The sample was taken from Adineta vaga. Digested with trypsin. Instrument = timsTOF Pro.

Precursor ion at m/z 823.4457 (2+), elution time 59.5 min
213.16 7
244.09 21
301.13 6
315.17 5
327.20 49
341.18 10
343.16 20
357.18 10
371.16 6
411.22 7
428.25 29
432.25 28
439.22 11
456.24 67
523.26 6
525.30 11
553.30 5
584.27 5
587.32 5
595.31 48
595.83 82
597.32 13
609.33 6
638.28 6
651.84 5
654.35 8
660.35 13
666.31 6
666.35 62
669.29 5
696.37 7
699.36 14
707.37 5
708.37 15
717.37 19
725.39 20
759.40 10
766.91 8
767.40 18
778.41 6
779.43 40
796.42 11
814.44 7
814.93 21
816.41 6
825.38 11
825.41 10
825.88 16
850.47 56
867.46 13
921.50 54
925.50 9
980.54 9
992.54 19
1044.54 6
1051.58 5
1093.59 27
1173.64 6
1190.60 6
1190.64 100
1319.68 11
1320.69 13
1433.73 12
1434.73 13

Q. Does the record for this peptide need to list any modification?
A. No, there is none to report.

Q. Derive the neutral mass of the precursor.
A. Result 1644.877 Da; calc: (m/z − 1.00728) × 2.

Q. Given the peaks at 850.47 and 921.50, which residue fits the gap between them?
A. The residue matching the gap of 71.03 is alanine (A), residue mass 71.04.

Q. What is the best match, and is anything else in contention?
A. LINEPSAAAIAYGLDK
Match probability: 99%
Not ruled out: none close

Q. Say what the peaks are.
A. y_6 (666.35), y_8 (850.47), y_9 (921.50), internal-AAAI (327.20), y_5 (595.31), y_7 (779.43), y_4 (432.25), p-NH3++ (814.93), b_7 (725.39), y_10 (992.54), b_9 (867.46), b_8 (796.42), internal-INE (357.18), b_10 (980.54), y_15++ (766.91), b_6 (654.35), p-H2O++ (814.44), b_8-H2O (778.41), b_7-H2O (707.37), b_11 (1051.58)

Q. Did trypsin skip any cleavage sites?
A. The peptide contains none.

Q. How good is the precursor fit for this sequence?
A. Against the calculated m/z of 823.4434, the error is +2.8 ppm.

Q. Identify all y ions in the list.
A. y4, y5, y6, y7, y8, y9, y10 and y15.

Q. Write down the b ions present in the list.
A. b6, b7, b8, b9, b10 and b11.